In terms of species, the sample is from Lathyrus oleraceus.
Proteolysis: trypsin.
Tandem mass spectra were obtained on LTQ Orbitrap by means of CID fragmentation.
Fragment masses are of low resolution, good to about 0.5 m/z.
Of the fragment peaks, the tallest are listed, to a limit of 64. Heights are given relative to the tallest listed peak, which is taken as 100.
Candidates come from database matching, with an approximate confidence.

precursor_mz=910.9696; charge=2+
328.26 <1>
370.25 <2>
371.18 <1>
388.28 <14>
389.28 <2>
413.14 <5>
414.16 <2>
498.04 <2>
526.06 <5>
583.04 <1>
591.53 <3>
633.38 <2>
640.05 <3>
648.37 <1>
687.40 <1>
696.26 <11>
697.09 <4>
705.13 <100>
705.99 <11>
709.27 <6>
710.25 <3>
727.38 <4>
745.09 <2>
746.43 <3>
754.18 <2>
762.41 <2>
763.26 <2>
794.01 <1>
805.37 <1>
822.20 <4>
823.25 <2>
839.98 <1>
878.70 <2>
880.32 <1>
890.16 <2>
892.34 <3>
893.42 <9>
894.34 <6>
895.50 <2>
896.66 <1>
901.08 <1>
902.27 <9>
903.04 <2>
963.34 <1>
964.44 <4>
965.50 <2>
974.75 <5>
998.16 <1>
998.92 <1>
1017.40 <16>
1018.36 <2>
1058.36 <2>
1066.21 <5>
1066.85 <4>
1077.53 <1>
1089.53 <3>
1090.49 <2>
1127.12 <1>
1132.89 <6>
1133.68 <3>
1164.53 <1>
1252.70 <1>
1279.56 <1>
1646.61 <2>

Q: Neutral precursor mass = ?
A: 1819.925 Da, obtained as 2 × (m/z − 1.00728).

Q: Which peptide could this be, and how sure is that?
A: (pyro)-QSVDLNSIAFLFDGRR
Match probability: 99%

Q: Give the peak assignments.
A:
- y3+, 388.28
- y10++, 591.53
- y12++, 705.13
- y13++, 762.41
- b4+, 413.14
- b5+, 526.06
- b7+, 727.38
- y3-H2O+, 370.25
- y5-NH3+, 633.38
- y6-NH3+, 746.43
- y7-H2O+, 892.34
- y8-NH3+, 964.44
- b7-H2O+, 709.27
- b8-H2O+, 822.20
- y12-H2O++ or y12-NH3++, 696.26
- b9-H2O+ or y7-NH3+, 893.42
- p-H2O++, 902.27
- y3+ iso1, 389.28
- b4+ iso1, 414.16
- y8-NH3+ iso1, 965.50

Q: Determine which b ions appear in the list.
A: b4, b5 and b7.

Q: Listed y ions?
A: y3, y10, y12 and y13.